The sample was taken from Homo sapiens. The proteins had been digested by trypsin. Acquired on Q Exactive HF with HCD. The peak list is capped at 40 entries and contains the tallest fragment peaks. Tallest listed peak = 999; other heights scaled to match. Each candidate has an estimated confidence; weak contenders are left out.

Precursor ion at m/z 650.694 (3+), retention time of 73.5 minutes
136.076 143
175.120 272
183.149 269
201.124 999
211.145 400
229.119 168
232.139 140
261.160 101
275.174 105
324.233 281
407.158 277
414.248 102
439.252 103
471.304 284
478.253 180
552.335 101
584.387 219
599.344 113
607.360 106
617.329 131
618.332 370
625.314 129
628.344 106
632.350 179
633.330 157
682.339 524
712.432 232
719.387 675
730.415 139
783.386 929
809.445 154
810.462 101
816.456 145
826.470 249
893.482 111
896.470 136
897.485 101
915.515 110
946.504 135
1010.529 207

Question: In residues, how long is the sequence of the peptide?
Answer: The peptide has 17 residues.

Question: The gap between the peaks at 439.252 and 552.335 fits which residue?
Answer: Difference 113.083, in line with leucine or isoleucine (L/I) (residue mass 113.084).

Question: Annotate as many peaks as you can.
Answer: a2 at 201.12; y7 at 783.39; y7-CH4SO at 719.39; y6 at 682.34; internal IP at 211.15; y1 at 175.12; internal IP-CO at 183.15; internal PLLFL at 584.39; y4 at 478.25; b2 at 229.12; y2 at 232.14; y8 at 896.47; y11-H2O²⁺ at 617.33; y5 at 625.31; b4 at 439.25; y4-CH4SO at 414.25; internal LF at 261.16; b5 at 552.34

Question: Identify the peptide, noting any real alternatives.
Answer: N(deam)IPLLFLQNITGFM(ox)VGR (prob. 95%)